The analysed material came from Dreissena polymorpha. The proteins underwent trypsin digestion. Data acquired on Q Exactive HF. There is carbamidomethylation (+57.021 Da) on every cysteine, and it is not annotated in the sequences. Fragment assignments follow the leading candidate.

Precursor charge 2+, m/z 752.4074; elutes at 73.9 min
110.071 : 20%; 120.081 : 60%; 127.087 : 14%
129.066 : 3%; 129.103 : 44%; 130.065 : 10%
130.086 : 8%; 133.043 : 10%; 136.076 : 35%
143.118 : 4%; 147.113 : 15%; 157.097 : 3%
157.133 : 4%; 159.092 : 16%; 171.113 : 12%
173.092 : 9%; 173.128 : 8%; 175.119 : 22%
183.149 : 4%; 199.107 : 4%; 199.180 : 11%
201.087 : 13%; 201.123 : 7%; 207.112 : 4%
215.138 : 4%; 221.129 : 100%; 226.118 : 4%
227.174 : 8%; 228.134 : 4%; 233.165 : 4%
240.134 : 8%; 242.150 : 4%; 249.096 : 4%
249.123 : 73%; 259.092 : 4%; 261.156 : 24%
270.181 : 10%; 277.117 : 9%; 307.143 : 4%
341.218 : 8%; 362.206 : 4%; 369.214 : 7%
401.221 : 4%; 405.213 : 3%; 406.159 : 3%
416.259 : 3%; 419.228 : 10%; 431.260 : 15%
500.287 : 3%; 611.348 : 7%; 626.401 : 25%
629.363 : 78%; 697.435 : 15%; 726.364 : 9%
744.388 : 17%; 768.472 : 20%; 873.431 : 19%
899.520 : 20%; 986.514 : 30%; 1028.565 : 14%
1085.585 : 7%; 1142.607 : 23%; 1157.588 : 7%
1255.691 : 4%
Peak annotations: [(147.113, "y1"), (261.156, "y2"), (431.260, "y4"), (629.363, "y6"), (744.388, "y7"), (873.431, "y8"), (986.514, "y9"), (1085.585, "y10"), (1142.607, "y11"), (1255.691, "y12"), (249.123, "b2"), (362.206, "b3"), (419.228, "b4"), (129.103, "y1-18"), (130.086, "y1-17"), (611.348, "y6-18"), (401.221, "b4-18"), (500.287, "b5-18"), (221.129, "a2"), (143.118, "int(IG-28)"), (157.097, "int(GV)"), (171.113, "int(IG)"), (199.107, "int(PT)"), (228.134, "int(IN)"), (270.181, "int(IGV)"), (369.214, "int(PTGI)"), (120.081, "imm F")]
Putative peptide: TFIGVLEDPTGINK [99%]
Mods: none; Theoretical neutral mass: 1502.7981 Da; Mass error: +1.5 ppm; Share of listed intensity explained: 62%; Cleavages seen: 10 of 13; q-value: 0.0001; Protein's organism: Dreissena polymorpha